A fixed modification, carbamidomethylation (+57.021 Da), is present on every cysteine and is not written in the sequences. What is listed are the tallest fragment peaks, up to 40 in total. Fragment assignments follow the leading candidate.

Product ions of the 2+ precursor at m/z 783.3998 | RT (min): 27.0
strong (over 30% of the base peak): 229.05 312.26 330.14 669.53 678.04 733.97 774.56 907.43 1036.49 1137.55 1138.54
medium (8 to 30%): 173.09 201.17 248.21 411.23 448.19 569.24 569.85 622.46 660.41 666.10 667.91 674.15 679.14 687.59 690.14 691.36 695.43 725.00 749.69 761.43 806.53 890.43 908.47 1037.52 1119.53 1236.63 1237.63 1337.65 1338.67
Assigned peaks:
- y2 +TK, 248.21
- y4 +AE, 448.19
- y7 +KTE, 806.53
- y8 +T, 907.43
- y9 +E, 1036.49
- y10 +T, 1137.55
- y10 2+, 569.24
- y11 +V, 1236.63
- y12 +T, 1337.65
- y12 2+, 669.53
- y13 2+ +E, 733.97
- b2 +VE, 229.05
- b3 +T, 330.14
- y8-NH3, 890.43
- y10-H2O, 1119.53
- y13-H2O 2+, 725.00
- b3-H2O, 312.26
- b4-H2O, 411.23
- a2, 201.17
- parent-H2O 2+, 774.56
- y8 isotope, 908.47
- y9 isotope, 1037.52
- y10 isotope, 1138.54
- y11 isotope, 1237.63
- y12 isotope, 1338.67
Putative IDs:
1. VETVTETKTEAETK	0.99
Formula: C65H112N16O28
Calculated monoisotopic mass: 1564.7832 Da

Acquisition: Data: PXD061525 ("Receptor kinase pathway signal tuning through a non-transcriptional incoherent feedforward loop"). Species: Arabidopsis thaliana. Sample conditions: treatment: CLE45 peptide; material: roots; dose: 20 nM; time: 3 h treatment; extract: anti-GFP immunoprecipitate, gel lane 15-250 kDa. Peptides were produced with trypsin as the protease. MS used: Orbitrap Fusion. Fragment tolerance: 0.5 m/z.